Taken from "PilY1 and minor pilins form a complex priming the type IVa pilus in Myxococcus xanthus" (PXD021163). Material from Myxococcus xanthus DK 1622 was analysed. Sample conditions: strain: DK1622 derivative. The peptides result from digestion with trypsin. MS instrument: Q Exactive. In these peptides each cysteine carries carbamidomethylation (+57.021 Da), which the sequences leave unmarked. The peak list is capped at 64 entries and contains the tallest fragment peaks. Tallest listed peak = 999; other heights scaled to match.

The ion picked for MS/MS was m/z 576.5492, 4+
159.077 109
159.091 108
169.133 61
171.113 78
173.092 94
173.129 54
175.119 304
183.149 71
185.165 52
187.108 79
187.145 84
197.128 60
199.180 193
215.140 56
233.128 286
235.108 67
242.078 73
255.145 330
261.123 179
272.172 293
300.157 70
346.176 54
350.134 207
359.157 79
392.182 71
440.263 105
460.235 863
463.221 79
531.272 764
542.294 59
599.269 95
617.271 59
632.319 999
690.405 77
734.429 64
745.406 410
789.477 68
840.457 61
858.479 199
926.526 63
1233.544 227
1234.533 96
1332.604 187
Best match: GTTDWKDVAGSDVIIITAGMPR
Probability: 90%
PTMs: none
Formula: C100H163N27O33S
Calculated monoisotopic mass: 2302.1627 Da
Mass error: +2.2 ppm
Observed mass: 2302.168 Da
Order not shown by the fragments: G1-T2, T3-D12, G19-M20
Fragment annotation: 175.119 is y1+, 272.172 is y2+, 460.235 is y4+, 531.272 is y5+, 632.319 is y6+, 745.406 is y7+, 858.479 is y8+, 159.077 is b2+, 1233.544 is b12+, 617.271 is b12++, 1332.604 is b13+, 255.145 is y2-NH3+, 171.113 is internal-VA, 173.092 is internal-TA, 187.145 is internal-IT-CO, 197.128 is internal-IT-H2O, 215.140 is internal-IT, 359.157 is internal-GSDV, 159.091 is Imm-W